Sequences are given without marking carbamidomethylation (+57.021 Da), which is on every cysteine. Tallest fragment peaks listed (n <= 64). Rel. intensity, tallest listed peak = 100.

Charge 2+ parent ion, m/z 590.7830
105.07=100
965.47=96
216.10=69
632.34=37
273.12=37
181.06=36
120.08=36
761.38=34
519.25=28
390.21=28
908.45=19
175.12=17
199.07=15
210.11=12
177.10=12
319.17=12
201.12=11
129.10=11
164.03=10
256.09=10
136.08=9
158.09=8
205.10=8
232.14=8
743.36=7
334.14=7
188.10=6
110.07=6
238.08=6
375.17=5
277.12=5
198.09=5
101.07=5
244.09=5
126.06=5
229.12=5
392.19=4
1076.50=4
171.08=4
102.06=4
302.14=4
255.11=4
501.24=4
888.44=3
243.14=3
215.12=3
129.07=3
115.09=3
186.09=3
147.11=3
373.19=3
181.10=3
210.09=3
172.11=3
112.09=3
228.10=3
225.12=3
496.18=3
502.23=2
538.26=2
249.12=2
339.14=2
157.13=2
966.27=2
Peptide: SQGFELEASGR [99%]
Modifications: none | Elemental formula: C49H77N15O19 | Monoisotopic mass: 1179.5520 Da | Backbone bonds with an ion: 9 of 10 | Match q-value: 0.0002 | Protein match: Outer membrane receptor, TonB dependent (fhuE, Q0K0L0) | Residues: 608-618 | Organism: Cupriavidus necator | Neutral mass: 1179.551 Da | Order not fixed by the main ion series: S1-Q2
Identified fragments: 101.07 = Q immonium | 102.06 = E immonium | 112.09 = R-NH3 immonium | 120.08 = F immonium | 158.09 = y1-NH3 | 175.12 = y1 | 177.10 = internal-GF-CO | 186.09 = internal-QG | 188.10 = a2 | 198.09 = b2-H2O | 199.07 = b2-NH3 | 205.10 = internal-GF | 215.12 = y2-NH3 | 216.10 = b2 | 225.12 = internal-EL-H2O | 232.14 = y2 | 243.14 = internal-EL | 249.12 = internal-FE-CO | 255.11 = b3-H2O | 256.09 = b3-NH3 | 273.12 = b3 | 277.12 = internal-FE | 302.14 = y3-NH3 | 319.17 = y3 | 334.14 = internal-GFE | 373.19 = y4-NH3 | 390.21 = y4 | 501.24 = y5-H2O | 502.23 = y5-NH3 | 519.25 = y5 | 538.26 = y10-H2O^2 | 632.34 = y6 | 743.36 = y7-H2O | 761.38 = y7 | 908.45 = y8 | 965.47 = y9 | 1076.50 = y10-NH3

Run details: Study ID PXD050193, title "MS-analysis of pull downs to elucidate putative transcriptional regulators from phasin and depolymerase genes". Species sampled: Cupriavidus necator H16. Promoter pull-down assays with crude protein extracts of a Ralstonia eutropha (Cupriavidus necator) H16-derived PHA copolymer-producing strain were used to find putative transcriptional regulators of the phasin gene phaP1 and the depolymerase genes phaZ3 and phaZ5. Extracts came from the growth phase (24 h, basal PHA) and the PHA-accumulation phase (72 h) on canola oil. Sample details: strain: Re2058/pCB113 (derived from H16); material: promoter pull-down eluate from crude protein extract; medium: mineral salts medium with canola oil and urea; treatment: promoter DNA pull-down. Proteins were digested with trypsin. Instrument used: Q Exactive HF. Fragments with a clear isotope pattern were recalculated as singly charged ions.